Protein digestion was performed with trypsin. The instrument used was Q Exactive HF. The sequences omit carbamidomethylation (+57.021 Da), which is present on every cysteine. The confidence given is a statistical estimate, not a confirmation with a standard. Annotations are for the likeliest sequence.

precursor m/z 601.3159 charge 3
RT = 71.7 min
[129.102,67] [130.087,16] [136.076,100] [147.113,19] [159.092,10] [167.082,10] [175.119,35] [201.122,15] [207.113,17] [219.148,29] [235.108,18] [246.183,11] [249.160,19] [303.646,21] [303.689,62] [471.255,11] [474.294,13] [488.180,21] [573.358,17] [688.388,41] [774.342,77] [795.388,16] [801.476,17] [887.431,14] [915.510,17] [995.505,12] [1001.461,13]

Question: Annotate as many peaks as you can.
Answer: [(147.11, "y1 +K"), (246.18, "y2 +V"), (474.29, "y4 +DI"), (573.36, "y5 +V"), (688.39, "y6 +D"), (801.48, "y7 +L"), (915.51, "y8 +N"), (471.26, "b5"), (774.34, "b8 +MGD"), (887.43, "b9 +I"), (1001.46, "b10 +N"), (129.10, "y1-H2O"), (130.09, "y1-NH3"), (488.18, "internal PSMGD")]

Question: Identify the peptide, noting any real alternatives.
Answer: {"KASPSMGDINLDVDIVK": "99%"}